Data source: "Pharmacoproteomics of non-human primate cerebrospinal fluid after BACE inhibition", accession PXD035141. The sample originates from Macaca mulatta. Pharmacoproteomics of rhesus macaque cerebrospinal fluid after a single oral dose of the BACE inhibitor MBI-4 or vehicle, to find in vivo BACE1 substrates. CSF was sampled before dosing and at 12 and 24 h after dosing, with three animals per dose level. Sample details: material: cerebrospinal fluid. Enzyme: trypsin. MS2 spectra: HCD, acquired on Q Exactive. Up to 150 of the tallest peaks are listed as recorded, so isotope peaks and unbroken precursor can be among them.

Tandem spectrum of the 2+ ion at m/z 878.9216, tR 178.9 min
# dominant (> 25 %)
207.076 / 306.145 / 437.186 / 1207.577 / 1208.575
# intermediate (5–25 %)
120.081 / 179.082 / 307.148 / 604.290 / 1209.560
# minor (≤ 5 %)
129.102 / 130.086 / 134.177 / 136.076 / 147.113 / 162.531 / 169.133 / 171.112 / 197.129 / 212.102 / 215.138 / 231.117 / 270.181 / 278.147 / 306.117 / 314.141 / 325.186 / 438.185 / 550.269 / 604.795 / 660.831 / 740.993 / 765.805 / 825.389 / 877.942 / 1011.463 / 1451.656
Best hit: (+43.01)-YVMLPVADQYNC(+57.02)IK [90%]
Chemical formula: C78H121N19O23S2; Precursor mass error: -2.1 ppm; Matched intensity: 87%; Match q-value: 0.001; Observed mass: 1755.829 Da
Marked peaks: y1-H2O (129.102); y1-NH3 (130.086); Y immonium (136.076); y1 (147.113); int PV-CO (169.133); int VA (171.112); a1 (179.082); int PV (197.129); b1 (207.076); int VM (231.117); a2 (278.147); b2 (306.145); b2 13C (307.148); b3 (437.186); b3 13C (438.185); b4 (550.269); y10^2 (604.290); y10^2 13C (604.795); y11^2 (660.831); y6 (825.389); y8 (1011.463); y10 (1207.577); y10 13C (1208.575)